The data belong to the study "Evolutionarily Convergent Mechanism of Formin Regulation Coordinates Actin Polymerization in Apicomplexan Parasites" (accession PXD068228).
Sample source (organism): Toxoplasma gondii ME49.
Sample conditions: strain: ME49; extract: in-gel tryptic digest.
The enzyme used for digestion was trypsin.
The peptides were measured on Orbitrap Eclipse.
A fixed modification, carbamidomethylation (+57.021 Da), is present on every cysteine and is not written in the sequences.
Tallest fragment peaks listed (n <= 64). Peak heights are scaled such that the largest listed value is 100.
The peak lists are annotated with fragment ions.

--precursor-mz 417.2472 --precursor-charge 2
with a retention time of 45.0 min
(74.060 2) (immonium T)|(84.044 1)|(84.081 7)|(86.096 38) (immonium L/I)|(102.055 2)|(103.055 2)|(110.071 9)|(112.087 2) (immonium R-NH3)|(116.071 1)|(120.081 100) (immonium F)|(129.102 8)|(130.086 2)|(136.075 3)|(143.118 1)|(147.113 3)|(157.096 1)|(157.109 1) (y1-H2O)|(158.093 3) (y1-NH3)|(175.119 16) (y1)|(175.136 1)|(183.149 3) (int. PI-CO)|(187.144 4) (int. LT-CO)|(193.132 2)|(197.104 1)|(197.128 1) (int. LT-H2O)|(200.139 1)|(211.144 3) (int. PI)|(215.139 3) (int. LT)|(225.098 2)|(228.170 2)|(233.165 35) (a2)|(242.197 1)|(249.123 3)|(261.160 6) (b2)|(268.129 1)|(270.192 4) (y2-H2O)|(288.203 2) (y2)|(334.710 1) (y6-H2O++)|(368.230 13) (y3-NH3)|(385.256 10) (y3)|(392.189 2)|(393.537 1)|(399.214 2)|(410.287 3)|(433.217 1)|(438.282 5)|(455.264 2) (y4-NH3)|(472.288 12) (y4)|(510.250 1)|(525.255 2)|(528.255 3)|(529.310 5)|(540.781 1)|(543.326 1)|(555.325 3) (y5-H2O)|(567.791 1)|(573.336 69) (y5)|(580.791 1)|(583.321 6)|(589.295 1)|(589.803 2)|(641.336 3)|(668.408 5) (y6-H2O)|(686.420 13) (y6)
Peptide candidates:
  FLTSPIR (confidence 99%)
Mods: none | Molecular formula: C39H64N10O10 | Theoretical neutral mass: 832.4807 Da | Precursor mass error: -1.0 ppm | Matched intensity: 78% | Bonds covered: 6 of 6 | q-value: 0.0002